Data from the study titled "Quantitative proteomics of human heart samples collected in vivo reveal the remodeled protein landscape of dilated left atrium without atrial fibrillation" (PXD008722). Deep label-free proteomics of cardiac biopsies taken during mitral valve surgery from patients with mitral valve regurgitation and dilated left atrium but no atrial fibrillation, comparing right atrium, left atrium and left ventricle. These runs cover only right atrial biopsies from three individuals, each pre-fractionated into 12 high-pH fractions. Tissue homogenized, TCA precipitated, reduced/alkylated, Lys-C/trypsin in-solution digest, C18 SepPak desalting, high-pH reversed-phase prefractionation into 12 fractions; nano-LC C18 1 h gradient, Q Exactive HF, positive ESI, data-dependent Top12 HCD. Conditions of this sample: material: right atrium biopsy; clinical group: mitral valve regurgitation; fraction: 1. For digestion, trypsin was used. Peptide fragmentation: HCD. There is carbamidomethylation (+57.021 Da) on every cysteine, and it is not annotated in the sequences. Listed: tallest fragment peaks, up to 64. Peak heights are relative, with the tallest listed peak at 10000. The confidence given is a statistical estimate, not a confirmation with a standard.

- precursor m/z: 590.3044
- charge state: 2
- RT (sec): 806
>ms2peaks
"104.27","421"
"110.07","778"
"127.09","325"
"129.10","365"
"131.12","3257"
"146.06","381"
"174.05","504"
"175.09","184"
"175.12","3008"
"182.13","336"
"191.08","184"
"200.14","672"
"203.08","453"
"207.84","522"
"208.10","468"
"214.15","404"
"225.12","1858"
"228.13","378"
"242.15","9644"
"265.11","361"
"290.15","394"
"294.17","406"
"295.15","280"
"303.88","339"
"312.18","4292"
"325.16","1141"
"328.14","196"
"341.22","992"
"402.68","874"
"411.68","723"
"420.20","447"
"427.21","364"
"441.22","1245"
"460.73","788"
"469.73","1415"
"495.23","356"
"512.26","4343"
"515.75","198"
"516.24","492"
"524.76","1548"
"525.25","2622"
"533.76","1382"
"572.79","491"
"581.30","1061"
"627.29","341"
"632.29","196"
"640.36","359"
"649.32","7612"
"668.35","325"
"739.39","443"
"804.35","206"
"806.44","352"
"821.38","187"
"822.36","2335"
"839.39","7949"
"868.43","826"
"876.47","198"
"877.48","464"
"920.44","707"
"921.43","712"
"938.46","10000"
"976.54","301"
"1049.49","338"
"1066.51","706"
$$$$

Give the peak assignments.
y1+ +R (175.12), y2+ +H (312.18), y3+ +E (441.22), y4+ +A (512.26), y5+ +H (649.32), y5++ (325.16), y6+ +W[Trp->Kynurenin] (839.39), y6++ (420.20), y7+ +V (938.46), y7++ (469.73), y8+ +Q (1066.51), y8++ (533.76), b2+ +IQ (242.15), b3+ +V (341.22), b5+ +W[Trp->Kynurenin]H (668.35), b6+ +A (739.39), b7+ +E (868.43), y2-H2O+ (294.17), y2-NH3+ (295.15), y4-NH3+ (495.23), y5-NH3+ (632.29), y6-H2O+ (821.38), y6-NH3+ (822.36), y6-NH3++ (411.68), y7-H2O+ (920.44), y7-NH3+ (921.43), y7-H2O++ (460.73), y8-NH3+ (1049.49), y8-H2O++ (524.76), y8-NH3++ (525.25), b2-NH3+ (225.12), a2+ (214.15), a5+ (640.36), p-H2O++ (581.30), internal QV-CO (200.14), internal QV (228.13), internal VW[Trp->Kynurenin] (290.15), internal W[Trp->Kynurenin]H (328.14), internal VW[Trp->Kynurenin]H (427.21), H immonium (110.07)

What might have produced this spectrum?
- IQVW[Trp->Kynurenin]HAEHR (90%)

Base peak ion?
At m/z 938.46 the ion is y7+, which denotes the last 7 residues (VWHAEHR), charge 1+.

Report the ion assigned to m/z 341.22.
It is b3+ at m/z 341.22: the first 3 residues (IQV), charge 1+.

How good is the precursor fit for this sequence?
From the calculated m/z, 590.3045, an error of -0.2 ppm follows.